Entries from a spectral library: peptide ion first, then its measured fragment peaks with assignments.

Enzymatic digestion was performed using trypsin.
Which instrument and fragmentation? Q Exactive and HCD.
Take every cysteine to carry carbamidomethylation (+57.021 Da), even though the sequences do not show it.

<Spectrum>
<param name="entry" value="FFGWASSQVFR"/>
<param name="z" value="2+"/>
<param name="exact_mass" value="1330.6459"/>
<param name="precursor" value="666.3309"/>
<mz_array>96.772 101.071 102.055 115.086 120.081 129.102 130.065 136.075 143.081 143.117 147.112 157.133 159.076 159.091 171.112 173.091 173.128 175.118 185.128 185.164 187.070 187.143 197.127 199.180 200.139 201.122 205.098 214.117 215.138 216.112 227.174 228.133 229.117 235.143 244.109 258.143 267.148 288.227 295.142 297.154 300.153 300.190 315.165 322.186 330.164 345.102 352.164 359.027 371.191 399.260 401.309 510.248 514.393 516.260 531.282 549.310 559.230 597.427 609.282 619.309 636.347 657.318 661.427 706.348 717.381 718.315 723.375 725.366 744.435 774.516 794.411 814.355 815.465 816.461 819.434 820.420 872.417 887.405 888.427 889.526 902.503 904.480 932.511 933.498 939.573 959.497 960.483 961.455 980.490 981.472 1003.566 1015.572 1016.575 1030.510 1031.565 1032.546 1037.511 1054.609 1118.607 1119.585</mz_array>
<intensity_array>8 10 8 6 100 11 6 22 8 11 6 11 6 19 5 6 14 31 11 6 7 74 7 7 5 20 6 5 25 5 5 5 7 11 9 5 69 14 21 12 10 14 5 6 6 5 19 5 5 8 5 9 7 5 6 5 5 7 5 5 13 6 19 25 6 5 41 5 8 9 66 5 5 5 10 5 8 6 6 5 22 5 10 5 5 9 8 5 14 6 6 5 6 5 10 5 79 16 30 6</intensity_array>
<annotation>"" "Imm-Q" "" "" "Imm-F" "" "" "" "" "" "" "" "internal-AS" "Imm-W" "" "" "" "y1" "" "" "" "" "" "" "internal-QV-28" "" "internal-FG" "" "" "internal-GW-28" "" "internal-QV" "" "" "internal-GW" "" "a2" "" "b2" "internal-SQV-18" "" "" "internal-SQV" "y2" "" "" "b3" "" "" "" "" "" "" "" "" "y4" "" "" "b5" "" "y5" "parent-18^2" "" "y6-17" "" "" "y6" "" "" "" "y7" "" "" "" "" "" "" "" "" "" "" "" "" "" "" "" "" "" "y8" "" "" "" "" "" "" "" "y9" "" "" ""</annotation>
</Spectrum>
Confidence: almost certain

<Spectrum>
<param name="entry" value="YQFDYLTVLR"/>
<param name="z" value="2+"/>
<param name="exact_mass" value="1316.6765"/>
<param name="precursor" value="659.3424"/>
<mz_array>96.772 101.071 102.055 114.063 119.049 120.081 129.102 130.086 136.075 143.117 147.043 147.112 157.097 157.133 159.076 160.042 171.112 173.092 173.128 175.119 181.061 181.096 185.091 185.128 185.164 187.071 187.107 187.143 200.138 201.122 203.101 205.100 215.102 215.138 228.133 235.106 242.149 243.133 244.129 246.180 251.050 252.034 258.074 264.133 269.061 270.143 275.102 287.133 288.155 288.201 292.128 296.196 298.174 314.207 355.229 383.228 387.269 401.237 439.198 488.316 537.198 554.226 568.808 572.287 601.401 603.330 641.362 642.335 645.386 650.826 656.407 674.372 752.377 752.881 757.406 758.473 764.462 774.431 785.392 803.409 829.513 831.449 846.413 863.442 864.432 871.435 872.420 879.488 900.555 901.541 916.494 945.461 962.380 1001.589 1026.556 1029.574 1114.667 1116.608 1137.590 1222.677</mz_array>
<intensity_array>3 4 3 4 2 30 5 5 100 3 5 8 7 4 2 9 3 2 49 15 4 45 5 3 3 3 3 3 3 31 3 3 2 5 3 2 2 3 2 3 12 18 3 4 9 15 16 3 11 6 44 3 5 3 4 11 4 3 3 12 3 3 9 2 13 3 4 3 4 2 2 10 6 7 2 2 23 3 3 24 6 10 4 3 2 3 2 26 7 3 22 3 2 7 87 6 3 18 10 2</intensity_array>
<annotation>"" "Imm-Q" "" "" "" "Imm-F" "" "" "Imm-Y" "" "" "" "" "" "" "" "" "" "internal-TV-28" "y1" "" "" "" "" "" "" "" "internal-LT-28" "" "internal-TV" "" "" "" "internal-LT" "" "" "" "" "" "" "" "" "" "a2" "" "" "b2-17" "" "" "y2" "b2" "internal-LTV-18" "" "internal-LTV" "" "" "y3" "" "b3" "y4" "b4-17" "b4" "y9-18^2" "" "y5" "" "" "" "" "parent-17^2" "" "" "" "" "" "" "y6" "" "" "" "" "" "" "" "" "" "" "y7" "" "" "" "" "" "" "y8" "" "" "" "y9-17" ""</annotation>
</Spectrum>
Confidence: almost certain

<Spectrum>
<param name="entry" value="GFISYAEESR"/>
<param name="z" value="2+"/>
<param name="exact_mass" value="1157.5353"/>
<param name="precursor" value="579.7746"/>
<mz_array>83.810 83.815 84.045 84.081 84.160 86.097 86.101 93.479 93.486 96.774 101.071 120.080 129.102 130.086 136.075 143.117 145.096 145.108 147.112 157.096 157.133 158.092 173.091 173.128 175.119 177.101 183.148 186.086 199.180 200.139 201.123 205.096 212.102 213.086 215.138 223.106 227.174 228.133 230.113 241.153 242.111 251.101 262.150 269.124 271.175 273.159 287.133 288.200 299.170 314.133 318.180 319.196 323.137 337.184 341.216 348.192 354.211 372.222 377.669 382.207 385.169 387.200 391.189 392.158 400.217 405.211 426.301 436.221 437.175 495.290 513.263 520.235 531.275 591.270 612.377 644.359 675.339 754.332 757.442 823.349 841.363 841.507 870.518 871.515 927.530 954.448 984.567</mz_array>
<intensity_array>1 1 3 3 1 100 2 1 5 5 6 19 3 1 9 3 44 1 1 1 1 1 25 4 6 37 3 1 1 4 11 33 2 1 1 2 1 5 5 1 1 1 9 4 3 3 14 1 3 3 7 5 2 2 4 1 1 10 1 5 4 5 6 2 7 5 1 1 1 3 1 11 41 33 2 16 1 37 29 5 93 1 3 3 3 19 19</intensity_array>
<annotation>"" "" "Imm-E-18" "" "" "Imm-L/I" "" "" "" "" "" "Imm-F" "" "" "Imm-Y" "" "" "" "" "" "" "y1-17" "" "internal-IS-28" "y1" "a2" "" "" "" "" "internal-IS" "b2" "" "" "" "internal-SY-28" "" "" "" "" "" "internal-SY" "y2" "" "" "" "y5-18^2" "" "" "" "b3" "" "" "" "" "internal-FIS" "" "" "y6^2" "" "" "b4-18" "y3" "" "" "b4" "" "" "" "" "" "y4" "" "y5" "" "" "" "y6" "" "y7-18" "y7" "" "" "" "" "y8" ""</annotation>
</Spectrum>
Confidence: almost certain

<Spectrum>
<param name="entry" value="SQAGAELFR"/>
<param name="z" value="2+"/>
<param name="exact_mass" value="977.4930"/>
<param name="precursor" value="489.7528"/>
<mz_array>70.029 70.066 70.904 72.081 74.060 74.884 76.930 81.437 84.045 84.081 84.823 85.043 86.097 86.977 87.056 95.426 96.771 96.778 101.071 102.055 105.066 110.072 115.086 120.080 129.065 129.102 131.081 133.061 136.075 147.112 149.030 155.081 158.092 159.076 159.090 164.034 169.133 173.128 175.118 181.060 185.128 185.164 186.086 188.102 191.118 197.128 198.086 199.071 213.158 216.097 223.253 233.164 235.144 242.113 252.094 270.106 278.113 279.637 287.133 304.162 305.160 322.186 327.128 332.378 340.182 367.201 435.269 437.231 441.245 457.720 463.226 470.260 480.743 481.243 531.292 537.277 564.310 584.296 589.276 602.324 603.318 635.350 640.280 657.321 692.369 718.324 741.345 763.405 765.386 796.444 816.805 864.450 865.426 874.442</mz_array>
<intensity_array>2 9 1 17 3 1 2 1 5 6 5 1 65 1 3 1 7 2 2 2 56 2 1 8 4 9 1 2 10 3 1 2 2 1 1 2 2 5 17 16 2 38 1 3 1 2 3 13 13 74 1 4 1 2 2 3 2 1 11 1 2 5 2 1 2 1 7 6 2 8 3 2 2 2 1 5 9 2 2 8 1 12 1 2 47 2 2 100 46 2 1 6 2 10</intensity_array>
<annotation>"" "" "" "" "" "" "" "" "Imm-E-18" "" "" "" "Imm-L/I" "" "" "" "" "" "Imm-Q" "Imm-E" "" "" "" "Imm-F" "internal-AG" "" "" "" "" "" "" "" "y1-17" "" "" "" "" "" "y1" "" "" "" "" "a2" "" "" "b2-18" "b2-17" "" "b2" "" "" "" "" "" "b3-17" "" "" "b3" "" "y2-17" "y2" "b4-17" "" "" "" "y3" "y8-18^2" "" "" "" "" "parent-18^2" "parent-17^2" "" "" "y4" "" "" "" "" "y5" "" "b7" "y6" "" "" "y7" "" "" "" "" "" "y8-17"</annotation>
</Spectrum>
Confidence: almost certain

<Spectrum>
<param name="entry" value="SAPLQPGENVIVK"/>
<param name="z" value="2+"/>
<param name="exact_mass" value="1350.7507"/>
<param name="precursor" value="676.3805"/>
<mz_array>95.048 95.055 95.166 96.775 101.071 115.086 120.080 129.102 130.085 131.081 147.112 159.075 183.148 211.143 228.169 238.117 242.148 246.180 256.128 288.202 311.206 321.190 339.201 341.215 351.201 359.263 369.211 386.238 428.249 458.333 469.282 479.261 480.207 483.272 492.278 497.235 572.375 588.831 593.292 597.345 608.266 610.318 632.867 709.386 721.350 758.437 835.428 837.471 838.465 855.488 948.514 965.534 966.520 983.548 1096.626 1193.681</mz_array>
<intensity_array>1 6 2 2 8 1 1 3 1 3 7 3 18 21 8 2 3 4 11 2 3 2 66 4 3 2 6 2 2 1 1 3 2 11 4 4 3 5 1 35 2 7 1 6 1 3 1 2 2 100 2 2 11 9 4 3</intensity_array>
<annotation>"" "" "" "" "Imm-Q" "" "" "y1-18" "y1-17" "a2" "y1" "b2" "internal-PL-28" "internal-PL" "y2-18" "b3-18" "internal-LQ" "y2" "b3" "" "" "" "internal-PLQ" "a4" "b4-18" "y3" "b4" "" "y8^2" "y4" "" "b5-18" "" "y9-18^2" "y9^2" "internal-PGENV" "y5" "y11-17^2" "" "y11^2" "" "internal-PGENVI" "y12^2" "" "" "y7" "" "y8-18" "y8-17" "y8" "" "y9-18" "y9-17" "y9" "y10" "y11"</annotation>
</Spectrum>
Confidence: almost certain